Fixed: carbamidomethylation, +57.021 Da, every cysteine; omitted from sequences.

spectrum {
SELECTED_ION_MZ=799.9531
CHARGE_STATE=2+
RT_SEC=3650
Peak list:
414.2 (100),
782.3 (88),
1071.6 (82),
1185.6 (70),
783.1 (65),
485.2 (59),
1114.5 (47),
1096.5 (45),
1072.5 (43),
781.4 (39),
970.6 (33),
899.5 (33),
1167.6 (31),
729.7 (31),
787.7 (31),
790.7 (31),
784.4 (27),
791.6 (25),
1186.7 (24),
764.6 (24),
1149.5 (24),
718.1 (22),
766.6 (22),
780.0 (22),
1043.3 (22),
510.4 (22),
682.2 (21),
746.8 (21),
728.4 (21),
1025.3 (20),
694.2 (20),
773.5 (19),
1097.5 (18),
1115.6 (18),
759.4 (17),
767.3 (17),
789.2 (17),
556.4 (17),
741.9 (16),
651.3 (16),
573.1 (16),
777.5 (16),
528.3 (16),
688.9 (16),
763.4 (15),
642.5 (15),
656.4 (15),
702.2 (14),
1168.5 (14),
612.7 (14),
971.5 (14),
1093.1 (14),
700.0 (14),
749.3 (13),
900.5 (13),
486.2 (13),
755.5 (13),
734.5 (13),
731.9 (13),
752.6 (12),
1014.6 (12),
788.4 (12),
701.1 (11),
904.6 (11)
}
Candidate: VITTITADDLAAPGLK
Assignment confidence: 0.99
Elemental formula: C71H123N17O24
Theoretical neutral mass: 1597.8927 Da
Precursor mass error: -0.7 ppm
Explained intensity: 46%
Bonds covered: 7 of 15
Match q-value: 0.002
Peptide ends: one end was not made by the enzyme
Order not fixed by the main ion series: V1-I5, D9-L10, P13-K16
Peaks accounted for: 414.2 -> y4; 485.2 -> y5; 486.2 -> y5 isotope; 510.4 -> b5-H2O; 528.3 -> b5; 556.4 -> y6; 784.4 -> y8; 790.7 -> precursor-H2O++; 899.5 -> y9; 900.5 -> y9 isotope; 970.6 -> y10; 971.5 -> y10 isotope; 1071.6 -> y11; 1072.5 -> y11 isotope; 1096.5 -> b11-H2O; 1097.5 -> b11-H2O isotope; 1114.5 -> b11; 1115.6 -> b11 isotope; 1167.6 -> b12-H2O or y12-NH3; 1185.6 -> b12; 1186.7 -> b12 isotope

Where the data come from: The proteins were cleaved with trypsin. Precursor fragmentation: CID. Low-resolution MS/MS; allow 0.5 m/z on fragment masses.